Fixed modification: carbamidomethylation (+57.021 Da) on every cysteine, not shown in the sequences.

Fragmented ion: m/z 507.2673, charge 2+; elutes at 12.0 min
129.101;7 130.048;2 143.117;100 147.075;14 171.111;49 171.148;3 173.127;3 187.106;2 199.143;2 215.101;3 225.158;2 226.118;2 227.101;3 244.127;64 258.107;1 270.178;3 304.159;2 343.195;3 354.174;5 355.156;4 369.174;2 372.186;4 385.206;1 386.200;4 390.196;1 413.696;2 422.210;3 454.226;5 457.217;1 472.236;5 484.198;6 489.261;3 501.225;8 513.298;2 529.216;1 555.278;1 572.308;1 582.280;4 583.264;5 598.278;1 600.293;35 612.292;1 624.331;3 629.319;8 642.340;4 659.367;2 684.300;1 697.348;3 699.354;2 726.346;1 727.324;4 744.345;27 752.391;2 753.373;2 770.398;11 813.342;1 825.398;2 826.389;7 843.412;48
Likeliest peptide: AVVDKEQPQ, almost certain, 99%
Chemical formula: C43H72N12O16 | Monoisotopic mass: 1012.5189 Da | Explained intensity: 83% | Bond coverage: 7 of 8 | Stretches of unproven order: A1-V2
Ion assignments: 130.048: y1-NH3+ | 143.117: a2+ | 147.075: y1+ | 171.111: b2+ | 171.148: VV-CO internal | 187.106: VD-CO internal | 199.143: VV internal | 215.101: VD internal | 226.118: y2-H2O+ | 227.101: y2-NH3+ | 244.127: y2+ | 258.107: EQ internal | 270.178: b3+ | 343.195: VDK internal | 354.174: y3-H2O+ | 355.156: y3-NH3+ | 372.186: y3+ | 385.206: b4+ | 386.200: KEQ internal | 413.696: y7-NH3++ | 422.210: y7++ | 472.236: VDKE internal | 484.198: y4-NH3+ | 501.225: y4+ | 513.298: b5+ | 612.292: y5-NH3+ | 624.331: b6-H2O+ | 629.319: y5+ | 642.340: b6+ | 727.324: y6-NH3+ | 744.345: y6+ | 752.391: b7-H2O+ | 753.373: b7-NH3+ | 770.398: b7+ | 825.398: y7-H2O+ | 826.389: y7-NH3+ | 843.412: y7+

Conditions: The proteins underwent trypsin digestion. Peptides were fragmented with HCD and the spectra were recorded on Orbitrap Exploris 480.